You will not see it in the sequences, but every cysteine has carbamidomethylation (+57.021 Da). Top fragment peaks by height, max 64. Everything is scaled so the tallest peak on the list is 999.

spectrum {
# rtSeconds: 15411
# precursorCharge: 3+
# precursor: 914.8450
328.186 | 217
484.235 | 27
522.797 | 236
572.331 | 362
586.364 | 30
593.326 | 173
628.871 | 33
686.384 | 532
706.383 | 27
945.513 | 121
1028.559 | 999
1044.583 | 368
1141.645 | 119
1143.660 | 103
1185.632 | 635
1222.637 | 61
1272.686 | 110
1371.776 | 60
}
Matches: {"LALAEHAPAAVVLDVMLPDGSGLELLK": "90%"}
Calculated mass: 2741.5037 Da
Backbone bonds with an ion: 10 of 26
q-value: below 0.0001
Protein's organism: Pseudomonas putida
Neutral mass: 2741.513 Da
Order not fixed by the main ion series: L1-A7, P8-A10, P18-E24, L25-K27
Marked peaks: 1028.559 (y10) | 1185.632 (b24^2) | 686.384 (b14^2) | 1044.583 (b11) | 572.331 (b12^2) | 522.797 (b11^2) | 328.186 (internal-VLD) | 945.513 (b10) | 1141.645 (y11) | 1272.686 (y12) | 1143.660 (b12) | 1371.776 (b14) | 628.871 (b13^2) | 706.383 (b7)

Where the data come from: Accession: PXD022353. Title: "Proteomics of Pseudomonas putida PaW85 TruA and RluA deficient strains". The specimen is from Pseudomonas putida KT2440. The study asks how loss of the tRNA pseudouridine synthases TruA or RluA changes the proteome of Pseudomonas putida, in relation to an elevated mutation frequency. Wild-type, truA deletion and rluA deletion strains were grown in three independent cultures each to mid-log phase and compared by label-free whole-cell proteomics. Sample details: strain: PaW85 (KT2440 isogenic); material: whole cells; genotype: wild type; medium: M9 glucose + casamino acids; time: mid-log phase. Protein cleavage by trypsin. The experiment used LTQ Orbitrap XL as its mass spectrometer.